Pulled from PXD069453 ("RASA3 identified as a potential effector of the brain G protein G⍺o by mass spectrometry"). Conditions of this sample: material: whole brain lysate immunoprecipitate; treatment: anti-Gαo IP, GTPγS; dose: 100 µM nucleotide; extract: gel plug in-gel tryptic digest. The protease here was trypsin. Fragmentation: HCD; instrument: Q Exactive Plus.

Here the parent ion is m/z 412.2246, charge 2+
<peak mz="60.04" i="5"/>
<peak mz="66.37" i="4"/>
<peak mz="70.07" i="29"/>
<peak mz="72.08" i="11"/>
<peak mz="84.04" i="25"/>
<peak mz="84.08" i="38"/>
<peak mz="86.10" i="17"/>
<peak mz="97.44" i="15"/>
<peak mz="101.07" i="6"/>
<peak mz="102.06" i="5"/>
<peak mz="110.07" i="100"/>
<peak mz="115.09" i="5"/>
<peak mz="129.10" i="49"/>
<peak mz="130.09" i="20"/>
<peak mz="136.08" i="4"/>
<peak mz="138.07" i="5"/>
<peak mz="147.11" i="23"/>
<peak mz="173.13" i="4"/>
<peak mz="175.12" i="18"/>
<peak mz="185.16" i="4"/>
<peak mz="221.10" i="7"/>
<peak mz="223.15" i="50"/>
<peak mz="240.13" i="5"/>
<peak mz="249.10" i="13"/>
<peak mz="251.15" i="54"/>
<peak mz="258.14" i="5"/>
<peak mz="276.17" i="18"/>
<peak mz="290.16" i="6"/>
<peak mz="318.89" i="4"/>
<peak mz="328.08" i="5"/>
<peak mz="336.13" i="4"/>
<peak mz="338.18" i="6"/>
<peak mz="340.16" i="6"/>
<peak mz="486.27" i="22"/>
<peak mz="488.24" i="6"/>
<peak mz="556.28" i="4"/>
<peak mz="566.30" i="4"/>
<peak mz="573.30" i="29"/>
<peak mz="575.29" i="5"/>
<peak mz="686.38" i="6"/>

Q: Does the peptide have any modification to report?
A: Nope.

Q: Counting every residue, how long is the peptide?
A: Length: 8 residues.

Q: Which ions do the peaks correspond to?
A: 147.11 is y1+ +K; 486.27 is y5+; 573.30 is y6+ +S; 686.38 is y7+ +L; 251.15 is b2+ +HL; 338.18 is b3+ +S; 129.10 is y1-H2O+; 130.09 is y1-NH3+; 258.14 is y2-NH3+; 556.28 is y6-NH3+; 223.15 is a2+; 340.16 is int. PGGQ; 60.04 is immonium S; 70.07 is immonium P; 84.04 is immonium Q-NH3; 84.08 is immonium K-NH3; 86.10 is immonium L/I; 101.07 is immonium Q; 110.07 is immonium H

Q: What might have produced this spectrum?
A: HLSPGGQK (0.99)

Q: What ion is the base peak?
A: The identity of the m/z 110.07 peak is immonium H: the immonium ion of histidine.